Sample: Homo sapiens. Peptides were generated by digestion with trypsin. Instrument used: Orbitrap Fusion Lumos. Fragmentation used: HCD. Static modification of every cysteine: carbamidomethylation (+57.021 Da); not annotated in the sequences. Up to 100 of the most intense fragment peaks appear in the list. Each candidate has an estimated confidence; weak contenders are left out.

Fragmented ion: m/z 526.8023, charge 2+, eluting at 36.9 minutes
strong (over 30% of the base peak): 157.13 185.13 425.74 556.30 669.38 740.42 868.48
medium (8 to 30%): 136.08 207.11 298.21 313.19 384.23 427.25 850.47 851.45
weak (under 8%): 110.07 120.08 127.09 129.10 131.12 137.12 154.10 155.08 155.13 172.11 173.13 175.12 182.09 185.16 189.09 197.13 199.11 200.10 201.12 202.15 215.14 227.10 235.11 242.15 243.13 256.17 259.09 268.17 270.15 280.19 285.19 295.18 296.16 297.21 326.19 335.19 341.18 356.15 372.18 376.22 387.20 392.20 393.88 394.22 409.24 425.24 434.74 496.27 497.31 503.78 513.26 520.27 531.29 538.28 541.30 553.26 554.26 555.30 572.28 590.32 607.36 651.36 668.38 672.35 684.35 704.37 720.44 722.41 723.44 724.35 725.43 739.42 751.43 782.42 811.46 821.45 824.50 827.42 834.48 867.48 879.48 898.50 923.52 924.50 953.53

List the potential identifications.
1. ALQALEELR(+10) (confidence 99%)

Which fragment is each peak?
298.21 (y2), 427.25 (y3), 556.30 (y4), 669.38 (y5), 335.19 (y5++), 740.42 (y6), 434.74 (y7++), 185.13 (b2), 313.19 (b3), 384.23 (b4), 497.31 (b5), 868.48 (b8), 409.24 (y3-H2O), 538.28 (y4-H2O), 651.36 (y5-H2O), 326.19 (y5-H2O++), 722.41 (y6-H2O), 425.74 (y7-H2O++), 295.18 (b3-H2O), 296.16 (b3-NH3), 850.47 (b8-H2O), 851.45 (b8-NH3), 157.13 (a2), 285.19 (a3), 172.11 (int QA-CO), 200.10 (int QA), 215.14 (int LE-CO), 242.15 (int LQ), 243.13 (int LE), 259.09 (int EE), 372.18 (int LEE)